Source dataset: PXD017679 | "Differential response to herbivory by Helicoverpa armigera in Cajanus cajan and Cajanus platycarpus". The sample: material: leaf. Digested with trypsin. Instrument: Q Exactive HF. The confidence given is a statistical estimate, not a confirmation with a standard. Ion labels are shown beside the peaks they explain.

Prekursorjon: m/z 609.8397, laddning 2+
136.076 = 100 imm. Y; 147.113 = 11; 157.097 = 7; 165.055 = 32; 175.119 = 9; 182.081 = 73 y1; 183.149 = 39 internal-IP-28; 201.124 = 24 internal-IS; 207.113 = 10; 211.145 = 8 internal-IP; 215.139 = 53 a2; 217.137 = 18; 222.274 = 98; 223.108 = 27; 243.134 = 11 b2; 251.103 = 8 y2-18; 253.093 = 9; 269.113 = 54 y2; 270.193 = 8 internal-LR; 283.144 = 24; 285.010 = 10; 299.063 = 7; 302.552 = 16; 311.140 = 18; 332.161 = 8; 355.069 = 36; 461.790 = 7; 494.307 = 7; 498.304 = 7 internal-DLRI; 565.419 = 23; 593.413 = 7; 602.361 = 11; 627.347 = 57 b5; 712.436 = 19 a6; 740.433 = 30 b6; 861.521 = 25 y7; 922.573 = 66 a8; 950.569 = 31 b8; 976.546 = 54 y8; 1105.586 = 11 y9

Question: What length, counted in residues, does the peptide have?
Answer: The peptide is 10 residues long.

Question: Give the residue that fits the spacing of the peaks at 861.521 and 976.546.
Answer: Gap: 115.025 | Match: aspartate (D) | Residue mass: 115.027

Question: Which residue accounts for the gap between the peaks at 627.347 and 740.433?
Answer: The gap equals 113.086 and corresponds to leucine or isoleucine (L/I), which has a residue mass of 113.084.

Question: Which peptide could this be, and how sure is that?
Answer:
#1 LEDLRIPISY | secure

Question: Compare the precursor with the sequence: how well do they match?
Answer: m/z (calc) = 609.8401; error = -0.6 ppm.

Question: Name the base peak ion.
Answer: The peak at m/z 136.076 is the ion imm. Y, which here means the immonium ion of tyrosine.

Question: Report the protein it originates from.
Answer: Ribulose bisphosphate carboxylase large chain (rbcL, O63094), residues 135 to 144 (shared; other genes: 2).